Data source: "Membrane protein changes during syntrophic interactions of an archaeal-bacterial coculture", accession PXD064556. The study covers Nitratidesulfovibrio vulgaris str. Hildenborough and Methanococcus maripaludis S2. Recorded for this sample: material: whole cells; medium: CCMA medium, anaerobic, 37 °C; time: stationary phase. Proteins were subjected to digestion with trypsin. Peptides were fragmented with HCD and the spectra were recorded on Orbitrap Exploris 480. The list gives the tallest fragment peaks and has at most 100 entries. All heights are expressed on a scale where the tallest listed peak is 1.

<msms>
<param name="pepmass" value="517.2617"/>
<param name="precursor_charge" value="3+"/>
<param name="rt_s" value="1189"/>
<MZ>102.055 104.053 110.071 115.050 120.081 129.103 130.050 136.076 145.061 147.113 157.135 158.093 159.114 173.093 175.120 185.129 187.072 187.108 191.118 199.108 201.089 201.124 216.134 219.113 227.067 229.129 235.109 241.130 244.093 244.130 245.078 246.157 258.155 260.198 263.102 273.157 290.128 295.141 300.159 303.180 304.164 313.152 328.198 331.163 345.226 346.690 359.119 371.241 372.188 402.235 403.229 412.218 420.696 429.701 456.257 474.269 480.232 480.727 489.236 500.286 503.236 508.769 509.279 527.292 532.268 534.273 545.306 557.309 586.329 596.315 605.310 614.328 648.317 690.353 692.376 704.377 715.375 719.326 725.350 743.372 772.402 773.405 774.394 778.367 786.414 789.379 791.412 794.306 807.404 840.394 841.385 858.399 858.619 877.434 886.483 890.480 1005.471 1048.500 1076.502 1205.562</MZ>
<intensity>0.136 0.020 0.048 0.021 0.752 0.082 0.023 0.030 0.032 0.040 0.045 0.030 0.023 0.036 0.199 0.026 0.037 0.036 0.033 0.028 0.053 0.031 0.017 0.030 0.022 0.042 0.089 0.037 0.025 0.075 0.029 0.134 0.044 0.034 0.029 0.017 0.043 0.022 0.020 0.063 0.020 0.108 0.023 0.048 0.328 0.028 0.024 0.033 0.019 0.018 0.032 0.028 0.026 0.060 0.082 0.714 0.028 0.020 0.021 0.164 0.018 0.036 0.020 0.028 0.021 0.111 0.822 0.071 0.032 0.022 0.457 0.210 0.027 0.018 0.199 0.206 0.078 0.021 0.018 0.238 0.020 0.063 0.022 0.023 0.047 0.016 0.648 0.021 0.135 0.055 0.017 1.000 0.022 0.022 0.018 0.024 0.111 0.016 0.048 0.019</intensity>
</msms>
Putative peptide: TRIEGGEDFAEVAR 99%
Theoretical neutral mass: 1548.7532 Da | Intensity explained: 68% | From protein: Peptidyl-prolyl cis-trans isomerase C (ppiC, Q72C14) | Protein positions: 22-35 | Neutral mass: 1548.763 Da
Peak labels: 175.120 -> y1, 246.157 -> y2, 345.226 -> y3, 474.269 -> y4, 545.306 -> y5, 273.157 -> y5^2, 692.376 -> y6, 346.690 -> y6^2, 807.404 -> y7, 258.155 -> b2, 371.241 -> b3, 500.286 -> b4, 557.309 -> b5, 614.328 -> b6, 743.372 -> b7, 372.188 -> b7^2, 858.399 -> b8, 429.701 -> b8^2, 1005.471 -> b9, 503.236 -> b9^2, 1076.502 -> b10, 158.093 -> y1-17, 229.129 -> y2-17, 328.198 -> y3-17, 456.257 -> y4-18, 527.292 -> y5-18, 241.130 -> b2-17, 596.315 -> b6-18, 840.394 -> b8-18, 420.696 -> b8-18^2, 586.329 -> a6, 715.375 -> a7, 115.050 -> int. GG, 173.093 -> int. AE-28, 187.072 -> int. EG, 191.118 -> int. FA-28, 201.089 -> int. AE, 219.113 -> int. FA, 227.067 -> int. ED-18, 235.109 -> int. DF-28, 244.093 -> int. EGG, 245.078 -> int. ED, 263.102 -> int. DF, 300.159 -> int. IEG, 359.119 -> int. GGED, 102.055 -> immonium E, 120.081 -> immonium F
Likely also present: SGVSVAMVER (2+, m/z 517.77): 145.061 -> b2, 244.130 -> b3, 304.164 -> y2, 331.163 -> b4, 403.229 -> y3, 534.273 -> y4, 605.310 -> y5, 704.377 -> y6, 791.412 -> y7, 890.480 -> y8